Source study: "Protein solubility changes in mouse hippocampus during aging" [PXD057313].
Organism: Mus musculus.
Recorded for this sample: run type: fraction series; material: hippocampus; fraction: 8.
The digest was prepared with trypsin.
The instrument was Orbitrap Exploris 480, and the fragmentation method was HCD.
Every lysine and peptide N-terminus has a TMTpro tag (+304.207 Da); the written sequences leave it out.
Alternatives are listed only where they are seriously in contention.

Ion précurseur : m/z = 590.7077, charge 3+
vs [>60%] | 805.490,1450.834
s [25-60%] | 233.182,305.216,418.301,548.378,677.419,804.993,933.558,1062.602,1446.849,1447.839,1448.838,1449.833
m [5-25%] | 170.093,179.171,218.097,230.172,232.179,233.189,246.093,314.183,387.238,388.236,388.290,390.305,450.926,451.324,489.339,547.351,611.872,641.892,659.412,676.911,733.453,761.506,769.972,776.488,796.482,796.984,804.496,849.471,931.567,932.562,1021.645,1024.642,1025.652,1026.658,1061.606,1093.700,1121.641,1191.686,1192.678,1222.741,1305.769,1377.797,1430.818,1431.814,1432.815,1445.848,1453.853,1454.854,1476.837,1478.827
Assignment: LAKGDEPK
Reliability: firm
Explained intensity: 22%
Bonds covered: 6 of 7
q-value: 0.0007
Observed mass: 1769.101 Da
Peak identities: y2 = 548.378, cleaved tag = 305.216, b1 = 418.301, y3 = 677.419, b5^2 = 547.351, y5 = 849.471, y1 = 451.324, b2 = 489.339, y3-18 = 659.412, b6^2 = 611.872, a1 = 390.305, y7^2 = 676.911, b6 = 1222.741, b5 = 1093.700